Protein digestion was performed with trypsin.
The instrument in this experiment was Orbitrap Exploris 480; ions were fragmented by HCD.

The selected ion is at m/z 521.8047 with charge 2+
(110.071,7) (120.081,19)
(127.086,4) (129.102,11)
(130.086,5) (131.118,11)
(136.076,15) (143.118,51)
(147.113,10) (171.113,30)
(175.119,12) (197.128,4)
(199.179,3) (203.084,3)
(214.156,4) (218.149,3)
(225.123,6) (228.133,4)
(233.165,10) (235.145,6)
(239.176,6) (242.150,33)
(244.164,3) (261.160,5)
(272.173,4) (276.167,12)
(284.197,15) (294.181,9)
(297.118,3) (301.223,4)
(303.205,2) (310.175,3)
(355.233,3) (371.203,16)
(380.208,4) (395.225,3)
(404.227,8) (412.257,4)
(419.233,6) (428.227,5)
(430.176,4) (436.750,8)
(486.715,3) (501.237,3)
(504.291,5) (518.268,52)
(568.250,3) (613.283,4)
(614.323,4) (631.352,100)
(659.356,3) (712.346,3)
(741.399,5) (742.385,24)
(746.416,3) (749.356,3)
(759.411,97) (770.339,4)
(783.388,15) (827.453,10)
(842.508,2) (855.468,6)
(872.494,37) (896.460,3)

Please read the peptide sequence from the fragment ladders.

Precursor m/z 521.8047 at 2+ works out to 1041.595 Da neutral mass.

From the C-terminus, the y series, with water plus one proton (19.018) as its origin:
y1 175.119: +156.101 = R
y2 276.167: +101.048 = T
y3 404.227: +128.060 = Q
y4 518.268: +114.041 = N
y5 631.352: +113.084 = L/I
y6 759.411: +128.059 = Q
y7 872.494: +113.083 = L/I
From the last y ion up to MH+: 170.11 = a gap that fits A + V, or G + L/I (order open)

Series: b; read from: N-terminus; start: a proton (1.007):
b2 171.113: +170.106 = a gap that fits A + V, or G + L/I (order open)
b3 284.197: +113.084 = L/I
b4 412.257: +128.060 = Q

Sequence with mass gaps: [170.106 Da]LQLNQTR. Any L could be I.

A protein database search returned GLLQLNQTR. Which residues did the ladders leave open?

170.106: GL, 170.106 by calculation
Whole peptide: calculated 1041.593 Da, measured 1041.595.

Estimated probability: 99%
What each peak is:
  175.12 y_1
  276.17 y_2
  404.23 y_3
  518.27 y_4
  631.35 y_5
  759.41 y_6
  380.21 y_6²⁺
  872.49 y_7
  436.75 y_7²⁺
  171.11 b_2
  284.20 b_3
  412.26 b_4
  501.24 y_4-NH3
  614.32 y_5-NH3
  741.40 y_6-H2O
  742.39 y_6-NH3
  371.20 y_6-H2O²⁺
  855.47 y_7-NH3
  395.23 b_4-NH3
  143.12 a_2
  214.16 int(LQ-CO)
  228.13 int(LN)
  242.15 int(LQ)
  355.23 int(LLQ)